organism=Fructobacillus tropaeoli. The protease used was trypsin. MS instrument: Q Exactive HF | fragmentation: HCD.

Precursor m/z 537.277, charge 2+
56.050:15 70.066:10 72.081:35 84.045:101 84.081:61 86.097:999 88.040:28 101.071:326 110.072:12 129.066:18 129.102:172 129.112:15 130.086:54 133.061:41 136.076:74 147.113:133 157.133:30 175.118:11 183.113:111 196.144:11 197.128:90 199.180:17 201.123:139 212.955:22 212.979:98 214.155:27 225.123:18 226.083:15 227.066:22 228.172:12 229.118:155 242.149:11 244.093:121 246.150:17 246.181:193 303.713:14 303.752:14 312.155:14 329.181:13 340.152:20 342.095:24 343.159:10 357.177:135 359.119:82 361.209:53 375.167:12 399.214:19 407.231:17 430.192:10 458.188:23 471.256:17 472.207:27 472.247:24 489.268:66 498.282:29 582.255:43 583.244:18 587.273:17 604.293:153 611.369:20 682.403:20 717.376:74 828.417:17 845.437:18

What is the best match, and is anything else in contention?
  LDQIDQDVK, 0.99

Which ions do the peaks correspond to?
86.097 immonium L/I, 101.071 immonium Q, 246.181 y2, 129.102 y1-H2O, 229.118 b2, 604.293 y5, 201.123 a2, 357.177 b3, 147.113 y1, 244.093 DQ internal, 84.045 immonium Q-NH3, 359.119 DQD internal, 717.376 y6, 489.268 y4, 84.081 immonium K-NH3, 130.086 y1-NH3, 361.209 y3, 72.081 immonium V, 88.040 immonium D, 472.207 DQID internal, 214.155 QI-CO internal, 458.188 DQDV internal, 340.152 b3-NH3, 845.437 y7, 828.417 y7-NH3, 471.256 y4-H2O, 587.273 y5-NH3, 329.181 a3, 228.172 y2-H2O, 242.149 QI internal, 343.159 QDV internal

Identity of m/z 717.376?
Ion y6 is the peak at m/z 717.376: the last 6 residues (IDQDVK), charge 1+.

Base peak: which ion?
Ion: immonium L/I. m/z: 86.097. Corresponds to the immonium ion of leucine or isoleucine.

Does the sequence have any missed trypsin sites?
No missed sites.

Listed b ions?
b2 and b3.